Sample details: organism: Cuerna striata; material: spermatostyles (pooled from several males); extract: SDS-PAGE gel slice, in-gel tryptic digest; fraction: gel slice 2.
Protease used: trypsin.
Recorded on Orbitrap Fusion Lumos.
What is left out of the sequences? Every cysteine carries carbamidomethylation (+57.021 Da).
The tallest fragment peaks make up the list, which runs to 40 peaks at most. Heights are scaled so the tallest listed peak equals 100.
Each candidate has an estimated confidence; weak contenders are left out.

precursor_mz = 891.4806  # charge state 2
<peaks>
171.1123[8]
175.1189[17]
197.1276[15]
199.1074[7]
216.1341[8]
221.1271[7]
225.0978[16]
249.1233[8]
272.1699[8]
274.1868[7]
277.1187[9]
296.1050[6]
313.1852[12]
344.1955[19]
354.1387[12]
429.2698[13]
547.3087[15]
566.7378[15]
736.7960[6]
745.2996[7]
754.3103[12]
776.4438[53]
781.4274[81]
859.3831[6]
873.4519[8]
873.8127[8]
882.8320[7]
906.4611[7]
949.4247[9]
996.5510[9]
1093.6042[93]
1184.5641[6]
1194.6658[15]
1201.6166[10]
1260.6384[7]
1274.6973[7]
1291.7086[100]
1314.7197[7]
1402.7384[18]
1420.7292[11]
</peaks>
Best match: LTFEPTPSKPLNQGPR (confidence 0.99)
Modified residues: none | Chemical formula: C80H128N22O24 | Monoisotopic mass: 1780.9472 Da | Mass error: -0.3 ppm | Explained intensity: 68% | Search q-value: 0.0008 | From protein: Uncharacterized protein (g.5847, A0A1B6F814) | Precursor neutral mass: 1780.947 Da | Order not shown by the fragments: L1-F3, S8-K9, P10-G14
Annotation: 175.1189 [y1], 272.1699 [y2], 781.4274 [y7], 996.5510 [y9], 1093.6042 [y10], 547.3087 [y10^2], 1194.6658 [y11], 1291.7086 [y12], 1420.7292 [y13], 1274.6973 [y12-NH3], 1402.7384 [y13-H2O], 197.1276 [b2-H2O], 344.1955 [b3-H2O], 171.1123 [int PT-CO], 199.1074 [int PT], 216.1341 [int SK], 221.1271 [int TF-CO], 249.1233 [int TF], 277.1187 [int FE], 313.1852 [int PSK]